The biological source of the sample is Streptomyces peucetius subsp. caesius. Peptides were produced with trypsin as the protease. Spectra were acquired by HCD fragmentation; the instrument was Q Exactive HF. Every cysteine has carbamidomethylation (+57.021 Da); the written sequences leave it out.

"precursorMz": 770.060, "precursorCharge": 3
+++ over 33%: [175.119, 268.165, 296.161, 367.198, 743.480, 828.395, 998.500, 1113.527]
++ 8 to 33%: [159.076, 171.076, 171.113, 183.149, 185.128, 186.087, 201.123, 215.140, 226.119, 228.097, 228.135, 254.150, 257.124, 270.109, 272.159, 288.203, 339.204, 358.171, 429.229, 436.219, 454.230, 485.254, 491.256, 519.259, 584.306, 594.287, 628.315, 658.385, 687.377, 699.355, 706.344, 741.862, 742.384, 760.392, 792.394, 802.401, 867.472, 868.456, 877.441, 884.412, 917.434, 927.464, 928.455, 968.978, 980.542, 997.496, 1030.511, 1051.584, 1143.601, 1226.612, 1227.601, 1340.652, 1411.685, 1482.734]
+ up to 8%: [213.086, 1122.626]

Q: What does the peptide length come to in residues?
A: 24 residues.

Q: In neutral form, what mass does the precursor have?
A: Evaluating 3 × (m/z − 1.00728) gives 2307.158 Da.

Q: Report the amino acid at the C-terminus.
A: R = arginine.

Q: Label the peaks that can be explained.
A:
  159.076 internal-AS
  171.113 internal-GL
  175.119 y1
  185.128 internal-AL
  186.087 internal-AN
  215.140 internal-LT
  228.135 internal-NI
  254.150 internal-LAS-H2O
  257.124 internal-AAN
  268.165 a3
  272.159 internal-LAS
  296.161 b3
  339.204 a4
  358.171 internal-TAAN
  367.198 b4
  436.219 b5-H2O
  454.230 b5
  491.256 y5
  594.287 b7-H2O
  628.315 y6
  699.355 y7
  706.344 y14++
  741.862 y15++
  792.394 y16++
  828.395 y8
  877.441 y18++
  927.464 y9
  998.500 y10
  1113.527 y11
  1226.612 y12
  1340.652 y13
  1411.685 y14
  1482.734 y15

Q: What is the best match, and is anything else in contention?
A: (pyro)-QALASTGLTAANIDAVEAHGTGTR
Estimated confidence: 99%
Also possible: none

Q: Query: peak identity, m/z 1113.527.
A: What appears at m/z 1113.527 is y11, namely the last 11 residues (DAVEAHGTGTR), charge 1+.